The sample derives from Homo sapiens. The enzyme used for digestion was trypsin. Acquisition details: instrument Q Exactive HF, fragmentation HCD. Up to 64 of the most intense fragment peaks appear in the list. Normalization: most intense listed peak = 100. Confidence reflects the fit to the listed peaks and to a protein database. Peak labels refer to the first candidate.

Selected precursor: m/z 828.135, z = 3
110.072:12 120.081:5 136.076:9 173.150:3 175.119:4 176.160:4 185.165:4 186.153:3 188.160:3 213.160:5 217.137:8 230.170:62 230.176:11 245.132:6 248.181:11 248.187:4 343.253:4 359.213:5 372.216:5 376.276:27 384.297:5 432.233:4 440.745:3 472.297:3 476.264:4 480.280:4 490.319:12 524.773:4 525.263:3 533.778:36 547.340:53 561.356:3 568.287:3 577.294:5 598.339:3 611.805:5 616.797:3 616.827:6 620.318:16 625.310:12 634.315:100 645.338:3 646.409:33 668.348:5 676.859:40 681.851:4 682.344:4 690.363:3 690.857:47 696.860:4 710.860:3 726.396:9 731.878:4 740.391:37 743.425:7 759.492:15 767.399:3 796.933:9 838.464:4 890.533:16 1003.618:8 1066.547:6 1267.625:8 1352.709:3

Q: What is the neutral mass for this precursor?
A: The expression (m/z − 1.00728) × 3 evaluates to 2481.383 Da.

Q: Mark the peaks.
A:
m/z 376.276: y1 +K(+229.16)
m/z 490.319: y2 +N
m/z 547.340: y3 +G
m/z 646.409: y4 +V
m/z 759.492: y5 +L
m/z 890.533: y6 +M
m/z 1003.618: y7 +I
m/z 359.213: b1 +(+229.16)-E
m/z 472.297: b2 +L
m/z 743.425: b4 +RD
m/z 372.216: b4++
m/z 440.745: b5++ +H
m/z 476.264: b6++ +A
m/z 1066.547: b7 +D
m/z 533.778: b7++
m/z 577.294: b8++ +S
m/z 1267.625: b9 +N
m/z 634.315: b9++
m/z 690.857: b10++ +I
m/z 740.391: b11++ +V
m/z 796.933: b12++ +I
m/z 726.396: b4-NH3
m/z 432.233: b5-NH3++
m/z 524.773: b7-H2O++
m/z 525.263: b7-NH3++
m/z 568.287: b8-H2O++
m/z 625.310: b9-H2O++
m/z 681.851: b10-H2O++
m/z 682.344: b10-NH3++
m/z 731.878: b11-NH3++
m/z 185.165: int. IV-CO
m/z 213.160: int. IV
m/z 217.137: int. IM-CO
m/z 245.132: int. IM
m/z 110.072: imm H
m/z 230.170: cleaved tag

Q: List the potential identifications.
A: (+229.16)-ELRDHADSNIVIMLVGNK(+229.16)
Probability: 0.99

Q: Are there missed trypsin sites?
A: 1, after R3.

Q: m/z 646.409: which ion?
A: That's y4 at m/z 646.409, in other words the last 4 residues (VGNK), charge 1+.

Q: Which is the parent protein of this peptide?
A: Ras-related protein Rab-11B (RAB11B, Q15907), residues 108 to 125; number of other genes with the same peptide: 1.